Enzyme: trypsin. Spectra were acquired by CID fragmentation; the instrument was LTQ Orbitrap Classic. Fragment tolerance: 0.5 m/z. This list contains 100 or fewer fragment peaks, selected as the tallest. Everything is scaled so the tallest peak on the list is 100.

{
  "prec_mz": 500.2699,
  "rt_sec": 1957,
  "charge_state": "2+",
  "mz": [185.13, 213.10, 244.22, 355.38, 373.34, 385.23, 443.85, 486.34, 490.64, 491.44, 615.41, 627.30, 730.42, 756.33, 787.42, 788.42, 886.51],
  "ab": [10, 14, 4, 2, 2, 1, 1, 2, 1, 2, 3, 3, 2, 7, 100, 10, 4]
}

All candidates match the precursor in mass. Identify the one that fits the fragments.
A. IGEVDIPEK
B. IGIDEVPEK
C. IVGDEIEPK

Chosen: C (IVGDEIEPK). How many b and y ions match? 5 for A, 4 for B and 12 for C.

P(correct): 99%
What each peak is: 185.13 = a2, 213.10 = b2, 244.22 = y2, 355.38 = y3-H2O, 373.34 = y3, 385.23 = b4, 491.44 = precursor-H2O 2+, 615.41 = y5, 627.30 = b6, 730.42 = y6, 756.33 = b7, 787.42 = y7, 788.42 = y7 isotope, 886.51 = y8